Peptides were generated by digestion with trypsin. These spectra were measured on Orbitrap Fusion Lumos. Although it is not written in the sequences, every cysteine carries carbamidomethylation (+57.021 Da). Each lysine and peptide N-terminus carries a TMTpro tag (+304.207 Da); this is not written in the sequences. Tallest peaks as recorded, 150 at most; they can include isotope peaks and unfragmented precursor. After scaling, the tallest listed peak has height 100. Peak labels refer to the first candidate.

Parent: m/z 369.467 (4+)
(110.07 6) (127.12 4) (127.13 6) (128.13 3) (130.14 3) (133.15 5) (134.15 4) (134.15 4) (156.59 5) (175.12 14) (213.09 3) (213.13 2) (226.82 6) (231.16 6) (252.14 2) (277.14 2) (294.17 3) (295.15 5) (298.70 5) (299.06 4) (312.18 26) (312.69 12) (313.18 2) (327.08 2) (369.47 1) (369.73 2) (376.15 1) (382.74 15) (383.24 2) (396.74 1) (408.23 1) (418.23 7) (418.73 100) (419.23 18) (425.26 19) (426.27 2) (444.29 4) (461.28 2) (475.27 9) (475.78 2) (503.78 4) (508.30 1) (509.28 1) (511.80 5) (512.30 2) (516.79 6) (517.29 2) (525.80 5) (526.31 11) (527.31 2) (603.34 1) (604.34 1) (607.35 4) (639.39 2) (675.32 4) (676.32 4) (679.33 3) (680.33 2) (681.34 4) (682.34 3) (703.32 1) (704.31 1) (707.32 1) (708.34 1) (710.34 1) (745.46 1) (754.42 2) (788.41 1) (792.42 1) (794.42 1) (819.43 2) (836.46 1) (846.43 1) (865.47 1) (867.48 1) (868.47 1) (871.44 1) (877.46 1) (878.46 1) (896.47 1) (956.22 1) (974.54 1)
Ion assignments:
| m/z | ion |
|---|---|
| 175.12 | y(1) |
| 312.18 | y(2) |
| 156.59 | y(2) 2+ |
| 425.26 | y(3) |
| 213.13 | y(3) 2+ |
| 526.31 | y(4) |
| 639.39 | y(5) |
| 754.42 | y(6) |
| 252.14 | y(6) 3+ |
| 231.16 | b(1) 2+ |
| 312.69 | b(2) 2+ |
| 836.46 | b(4) |
| 418.73 | b(4) 2+ |
| 475.27 | b(5) 2+ |
| 525.80 | b(6) 2+ |
| 294.17 | y(2)-H2O |
| 295.15 | y(2)-NH3 |
| 408.23 | y(3)-NH3 |
| 508.30 | y(4)-H2O |
| 509.28 | y(4)-NH3 |
| 607.35 | b(2)-NH3 |
| 819.43 | b(4)-NH3 |
| 516.79 | b(6)-H2O 2+ |
| 369.47 | p 4+ |
| 213.09 | internal PD |
| 376.15 | internal YPD |
| 110.07 | immonium H |
| 127.12 | reporter ion |
| 127.13 | reporter ion |
| 128.13 | reporter ion |
| 130.14 | reporter ion |
| 133.15 | reporter ion |
| 134.15 | reporter ion |
| 134.15 | reporter ion |
| 313.18 | y(2) iso1 |
| 419.23 | b(4) 2+ iso1 |
| 426.27 | y(3) iso1 |
| 475.78 | b(5) 2+ iso1 |
| 517.29 | b(6)-H2O 2+ iso1 |
| 527.31 | y(4) iso1 |
Peptide: RYPDLTLHR, very high
Molecular formula: C60[13C]7H108N18[15N]2O17 | Explained intensity: 76% | Backbone bonds with an ion: 8 of 8 | Precursor neutral mass: 1473.839 Da | Order not fixed by the main ion series: none